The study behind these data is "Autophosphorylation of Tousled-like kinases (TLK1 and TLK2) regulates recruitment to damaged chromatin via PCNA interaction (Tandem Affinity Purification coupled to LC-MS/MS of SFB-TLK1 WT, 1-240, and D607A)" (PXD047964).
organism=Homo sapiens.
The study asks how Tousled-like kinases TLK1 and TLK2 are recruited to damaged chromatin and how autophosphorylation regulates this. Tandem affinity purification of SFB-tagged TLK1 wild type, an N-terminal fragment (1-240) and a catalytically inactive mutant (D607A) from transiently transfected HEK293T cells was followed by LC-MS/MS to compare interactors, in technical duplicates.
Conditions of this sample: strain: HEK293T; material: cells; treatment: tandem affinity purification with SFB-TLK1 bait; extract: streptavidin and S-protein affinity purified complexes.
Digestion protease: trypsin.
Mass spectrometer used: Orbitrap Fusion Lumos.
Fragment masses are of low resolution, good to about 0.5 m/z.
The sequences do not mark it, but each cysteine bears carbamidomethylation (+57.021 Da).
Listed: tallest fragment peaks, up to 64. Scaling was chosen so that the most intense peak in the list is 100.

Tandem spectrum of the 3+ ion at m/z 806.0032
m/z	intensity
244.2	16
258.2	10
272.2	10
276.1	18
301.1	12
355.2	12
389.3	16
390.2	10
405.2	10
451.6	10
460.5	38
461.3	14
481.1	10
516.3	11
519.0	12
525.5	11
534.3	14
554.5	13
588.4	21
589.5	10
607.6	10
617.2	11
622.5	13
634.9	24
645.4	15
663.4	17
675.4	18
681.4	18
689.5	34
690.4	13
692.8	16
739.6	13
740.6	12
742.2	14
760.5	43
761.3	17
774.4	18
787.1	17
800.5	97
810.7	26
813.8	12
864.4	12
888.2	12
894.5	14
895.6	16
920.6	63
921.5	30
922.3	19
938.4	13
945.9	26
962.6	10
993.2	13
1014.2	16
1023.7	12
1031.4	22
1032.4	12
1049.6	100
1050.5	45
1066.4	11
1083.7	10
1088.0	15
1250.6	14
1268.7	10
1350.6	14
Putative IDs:
#1 ADMSEEM(ox)QQDSVECATQALEK 0.98
Theoretical neutral mass: 2414.9876 Da; Precursor mass error: +0.1 ppm; Protein match: Dynein light chain 1, cytoplasmic (DYNLL1, P63167); Position in protein: 11-31; Observed mass: 2414.988 Da; Cleavage: one end was not made by the enzyme
What each peak is:
* 276.1 = y2
* 389.3 = y3
* 405.2 = b4
* 460.5 = y4
* 461.3 = y4 13C
* 516.3 = b5-H2O
* 525.5 = y9++
* 534.3 = b5
* 588.4 = y5
* 589.5 = y5 13C
* 634.9 = b11++
* 645.4 = b6-H2O
* 663.4 = b6
* 689.5 = y6
* 690.4 = y6 13C
* 760.5 = y7
* 800.5 = prec-H2O+++
* 864.4 = b15++
* 920.6 = y8
* 921.5 = y8 13C
* 938.4 = b8
* 1049.6 = y9
* 1050.5 = y9 13C
* 1066.4 = b9
* 1268.7 = b11
* 1350.6 = y12